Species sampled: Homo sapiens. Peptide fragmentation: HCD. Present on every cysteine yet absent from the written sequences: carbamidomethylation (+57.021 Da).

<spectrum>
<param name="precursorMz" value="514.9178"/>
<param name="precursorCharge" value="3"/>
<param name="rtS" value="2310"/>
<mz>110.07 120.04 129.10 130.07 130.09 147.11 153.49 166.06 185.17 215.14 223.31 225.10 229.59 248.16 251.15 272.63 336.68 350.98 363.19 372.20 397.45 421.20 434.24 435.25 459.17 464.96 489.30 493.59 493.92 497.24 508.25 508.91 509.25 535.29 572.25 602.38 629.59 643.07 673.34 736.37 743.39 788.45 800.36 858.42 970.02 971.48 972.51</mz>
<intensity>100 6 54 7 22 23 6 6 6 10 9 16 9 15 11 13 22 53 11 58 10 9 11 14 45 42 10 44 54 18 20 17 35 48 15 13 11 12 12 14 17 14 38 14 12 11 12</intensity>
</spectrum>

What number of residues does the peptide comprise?
13 residues in total.

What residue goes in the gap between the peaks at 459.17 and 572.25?
The peaks are 113.08 apart, matching leucine or isoleucine (L/I) with residue mass 113.08.

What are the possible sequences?
HSM[+15.9949]SLLDAHTWTK (confidence 99%)

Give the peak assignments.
{"147.11": "y1", "248.16": "y2", "434.24": "y3", "535.29": "y4", "336.68": "y5^2+", "743.39": "y6", "372.20": "y6^2+", "858.42": "y7", "971.48": "y8", "225.10": "b2", "459.17": "b4", "572.25": "b5", "800.36": "b7", "129.10": "y1-H2O", "130.09": "y1-NH3", "363.19": "y6-H2O^2+", "421.20": "y7-NH3^2+", "508.25": "b5-CH4SO", "493.59": "parent-CH4SO^3+", "508.91": "parent-H2O^3+", "110.07": "immonium H", "493.92": "parent-CH4SO^3+ isotope"}

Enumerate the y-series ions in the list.
y1, y2, y3, y4, y5, y6, y7 and y8.

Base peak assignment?
m/z 110.07 = immonium H; the immonium ion of histidine.